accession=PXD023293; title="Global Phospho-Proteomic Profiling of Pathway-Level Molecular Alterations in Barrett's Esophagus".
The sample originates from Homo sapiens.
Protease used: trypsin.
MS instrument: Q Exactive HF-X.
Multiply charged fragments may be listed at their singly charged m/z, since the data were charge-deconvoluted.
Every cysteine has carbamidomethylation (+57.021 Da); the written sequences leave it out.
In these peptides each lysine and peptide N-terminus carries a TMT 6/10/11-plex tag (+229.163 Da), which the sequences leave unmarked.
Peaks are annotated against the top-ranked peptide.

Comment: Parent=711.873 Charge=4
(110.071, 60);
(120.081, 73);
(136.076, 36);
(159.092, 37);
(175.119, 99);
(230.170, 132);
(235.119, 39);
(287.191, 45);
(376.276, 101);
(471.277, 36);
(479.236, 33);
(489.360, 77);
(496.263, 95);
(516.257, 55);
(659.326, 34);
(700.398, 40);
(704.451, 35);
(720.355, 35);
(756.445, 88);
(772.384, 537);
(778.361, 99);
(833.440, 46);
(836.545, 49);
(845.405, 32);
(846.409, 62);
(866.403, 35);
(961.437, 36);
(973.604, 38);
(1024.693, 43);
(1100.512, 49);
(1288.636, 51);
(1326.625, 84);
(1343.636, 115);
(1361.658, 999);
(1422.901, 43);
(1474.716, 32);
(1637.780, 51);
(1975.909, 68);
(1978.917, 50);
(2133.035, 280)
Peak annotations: 110.071 immonium H; 120.081 immonium F; 136.076 immonium Y; 230.170 intact tag; 376.276 y(1); 489.360 y(2); 778.361 b(5); 836.545 y(5); 973.604 y(6)
Possible identities:
#1 STMDNPTTTQYASLMHSFILK, probable
Formula: C120[13C]8H204N28[15N]2O38S2
Share of listed intensity explained: 17%
Backbone bonds with an ion: 5 of 20
Order not fixed by the main ion series: S1-N5, P6-M15, S17-I19